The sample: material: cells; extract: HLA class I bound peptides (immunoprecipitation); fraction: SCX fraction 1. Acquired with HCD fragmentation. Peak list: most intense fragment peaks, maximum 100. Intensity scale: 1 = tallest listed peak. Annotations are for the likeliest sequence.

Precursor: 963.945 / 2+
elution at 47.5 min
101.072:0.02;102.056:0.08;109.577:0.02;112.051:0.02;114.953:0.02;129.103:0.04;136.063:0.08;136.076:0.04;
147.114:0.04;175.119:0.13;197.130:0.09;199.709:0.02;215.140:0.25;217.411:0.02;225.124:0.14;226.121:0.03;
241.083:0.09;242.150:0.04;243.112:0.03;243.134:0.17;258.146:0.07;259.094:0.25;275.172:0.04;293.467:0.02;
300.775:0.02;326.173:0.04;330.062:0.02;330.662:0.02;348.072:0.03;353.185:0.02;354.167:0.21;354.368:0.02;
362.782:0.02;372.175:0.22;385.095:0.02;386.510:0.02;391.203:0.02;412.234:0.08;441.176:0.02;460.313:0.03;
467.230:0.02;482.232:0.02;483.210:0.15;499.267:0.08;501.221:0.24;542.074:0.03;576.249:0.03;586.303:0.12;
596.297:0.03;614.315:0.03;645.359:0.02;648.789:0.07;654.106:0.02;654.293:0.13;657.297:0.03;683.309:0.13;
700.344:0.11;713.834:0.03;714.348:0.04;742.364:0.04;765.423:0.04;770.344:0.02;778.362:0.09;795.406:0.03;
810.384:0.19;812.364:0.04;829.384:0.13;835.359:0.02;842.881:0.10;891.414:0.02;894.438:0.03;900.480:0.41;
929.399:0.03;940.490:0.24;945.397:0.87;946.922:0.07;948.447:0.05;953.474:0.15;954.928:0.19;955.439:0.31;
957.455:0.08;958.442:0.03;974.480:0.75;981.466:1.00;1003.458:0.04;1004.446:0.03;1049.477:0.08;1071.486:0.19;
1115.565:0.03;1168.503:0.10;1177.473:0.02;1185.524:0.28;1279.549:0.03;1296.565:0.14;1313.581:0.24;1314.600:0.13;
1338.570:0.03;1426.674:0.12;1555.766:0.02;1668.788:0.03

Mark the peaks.
y1 147.11
y2 275.17
y3 412.23
y4 499.27
y5 586.30
y6 700.34
y7 829.38
y8 957.46
y9 1071.49
y10 1185.52
y11 1313.58
y11^2 657.30
y12 1426.67
y12^2 713.83
y13^2 778.36
y14^2 842.88
b2 243.13
b3 372.18
b4 501.22
b6 742.36
y1-H2O 129.10
y2-NH3 258.15
y4-NH3 482.23
y6-NH3 683.31
y7-NH3 812.36
y10-NH3 1168.50
y11-NH3 1296.57
y11-NH3^2 648.79
b2-H2O 225.12
b3-H2O 354.17
b4-H2O 483.21
b5-H2O 596.30
a1 102.06
a2 215.14
prec-H2O^2 954.93
prec-NH3^2 955.44
internal EE-H2O 241.08
internal LQ 242.15
internal EE 259.09
Q immonium 101.07

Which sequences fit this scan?
  ELEELQNNQENSSHQK	confident, 99%

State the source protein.
Selenoprotein N (SELENON, Q9NZV5), residues 495 to 510.

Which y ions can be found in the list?
y1, y2, y3, y4, y5, y6, y7, y8, y9, y10, y11, y12, y13 and y14.